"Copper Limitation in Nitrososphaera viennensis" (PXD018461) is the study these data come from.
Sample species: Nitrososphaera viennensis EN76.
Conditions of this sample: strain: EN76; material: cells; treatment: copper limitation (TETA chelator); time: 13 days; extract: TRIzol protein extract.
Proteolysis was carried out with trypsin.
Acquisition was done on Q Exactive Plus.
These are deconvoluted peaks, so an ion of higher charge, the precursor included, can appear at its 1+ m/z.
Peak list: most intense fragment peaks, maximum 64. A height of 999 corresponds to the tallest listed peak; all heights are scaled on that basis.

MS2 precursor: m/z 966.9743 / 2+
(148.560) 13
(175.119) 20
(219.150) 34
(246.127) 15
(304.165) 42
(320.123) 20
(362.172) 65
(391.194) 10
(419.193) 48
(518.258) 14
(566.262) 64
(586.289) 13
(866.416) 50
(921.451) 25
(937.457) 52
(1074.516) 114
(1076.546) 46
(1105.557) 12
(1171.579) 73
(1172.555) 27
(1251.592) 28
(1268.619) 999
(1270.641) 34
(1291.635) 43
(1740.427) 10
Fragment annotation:
175.119	y1
219.150	a2
304.165	y2
320.123	internal-DFG
362.172	b3
419.193	internal-DFGV
566.262	b5
586.289	y11^2
866.416	y8
937.457	y9
1074.516	y10
1171.579	y11
1251.592	y12-NH3
1268.619	y12
Top candidate: VFDFGVPPHAGFGMGLER
Match confidence: confident, 98%
Competing matches: none
PTMs: none
Monoisotopic mass: 1931.9352 Da
Explained intensity: 87%
Backbone bonds with an ion: 9 of 17
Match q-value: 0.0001
Protein match: Aspartate--tRNA(Asp/Asn) ligase (aspS2, A0A060HJF1)
Measured neutral mass: 1931.934 Da
Residues whose order the peaks leave open: V1-D3, F4-G5, G11-L16